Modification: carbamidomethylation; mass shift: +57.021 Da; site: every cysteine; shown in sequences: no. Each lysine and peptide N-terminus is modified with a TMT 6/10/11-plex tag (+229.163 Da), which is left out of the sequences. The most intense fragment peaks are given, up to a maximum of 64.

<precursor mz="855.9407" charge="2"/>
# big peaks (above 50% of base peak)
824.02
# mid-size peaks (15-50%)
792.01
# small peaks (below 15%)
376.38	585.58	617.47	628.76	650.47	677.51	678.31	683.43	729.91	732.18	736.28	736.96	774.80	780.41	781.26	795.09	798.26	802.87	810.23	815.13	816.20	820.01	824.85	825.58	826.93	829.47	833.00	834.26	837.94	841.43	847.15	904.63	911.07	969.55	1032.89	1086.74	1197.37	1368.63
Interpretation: LQNAM(ox)TESGVM(ox)LR, fairly confident
Modifications: oxidation on M5 and oxidation on M11
Chemical formula: C67[13C]4H124N19[15N]O24S2
Calculated mass: 1709.8643 Da
Precursor error: +1.5 ppm
Explained intensity: 3%
Bond coverage: 0 of 12
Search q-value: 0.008
Precursor neutral mass: 1709.867 Da
Residues the ladder does not order: L1-R13
Ion assignments: 847.15 (parent-18^2+)

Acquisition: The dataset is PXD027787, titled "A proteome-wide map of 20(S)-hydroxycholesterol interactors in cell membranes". Species: Mus musculus. Experimental condition: strain: NIH3T3; material: cell lysate; extract: biotinylated 20(S)-hydroxycholesterol probe pulldown; method: TMT6plex labelling, real-time search. The protease here was trypsin. Spectra were acquired by CID fragmentation. MS2 resolution: low (0.5 m/z tolerance).